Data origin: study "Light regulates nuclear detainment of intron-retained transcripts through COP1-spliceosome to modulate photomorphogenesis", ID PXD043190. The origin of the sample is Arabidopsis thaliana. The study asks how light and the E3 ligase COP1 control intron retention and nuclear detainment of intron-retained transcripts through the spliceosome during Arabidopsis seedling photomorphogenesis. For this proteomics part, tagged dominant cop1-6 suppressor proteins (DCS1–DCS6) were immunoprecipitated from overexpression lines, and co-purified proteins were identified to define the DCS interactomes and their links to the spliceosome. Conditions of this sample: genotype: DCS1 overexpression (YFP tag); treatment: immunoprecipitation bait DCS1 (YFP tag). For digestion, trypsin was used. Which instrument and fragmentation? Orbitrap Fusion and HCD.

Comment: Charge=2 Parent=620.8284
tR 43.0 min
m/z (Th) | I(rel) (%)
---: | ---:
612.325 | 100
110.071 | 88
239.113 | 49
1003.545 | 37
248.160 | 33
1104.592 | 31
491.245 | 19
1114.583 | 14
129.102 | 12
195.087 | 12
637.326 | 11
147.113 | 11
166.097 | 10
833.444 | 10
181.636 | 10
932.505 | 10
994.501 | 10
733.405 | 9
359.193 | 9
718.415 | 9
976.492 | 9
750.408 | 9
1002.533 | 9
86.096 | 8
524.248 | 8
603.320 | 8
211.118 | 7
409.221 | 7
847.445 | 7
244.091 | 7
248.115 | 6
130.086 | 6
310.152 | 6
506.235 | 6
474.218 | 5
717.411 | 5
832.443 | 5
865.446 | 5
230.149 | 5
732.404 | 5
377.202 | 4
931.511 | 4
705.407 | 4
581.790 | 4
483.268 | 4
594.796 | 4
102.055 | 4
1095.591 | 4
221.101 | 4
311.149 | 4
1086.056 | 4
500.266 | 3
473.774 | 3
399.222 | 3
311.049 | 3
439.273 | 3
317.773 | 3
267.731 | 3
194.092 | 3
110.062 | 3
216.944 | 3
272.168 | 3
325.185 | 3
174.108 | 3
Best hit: HTAVDLINETK - high, 99%
Modified residues: none
Elemental formula: C53H89N15O19
Theoretical neutral mass: 1239.6459 Da
Precursor neutral mass: 1239.642 Da
Termini: one end was not made by the enzyme
Marked peaks: {"86.096": "L/I immonium", "102.055": "E immonium", "110.071": "H immonium", "129.102": "y1-H2O+", "130.086": "y1-NH3+", "147.113": "y1+", "211.118": "a2+", "221.101": "b2-H2O+", "230.149": "y2-H2O+", "239.113": "b2+", "244.091": "int. NE", "248.160": "y2+", "310.152": "b3+", "359.193": "y3-H2O+", "377.202": "y3+", "399.222": "int. AVDL", "409.221": "b4+", "474.218": "y4-NH3+", "491.245": "y4+", "506.235": "b5-H2O+", "524.248": "b5+", "612.325": "precursor-NH3++", "637.326": "b6+", "717.411": "y6+", "732.404": "b7-H2O+", "750.408": "b7+", "832.443": "y7+", "847.445": "b8-NH3+", "931.511": "y8+", "976.492": "b9-NH3+", "1002.533": "y9+"}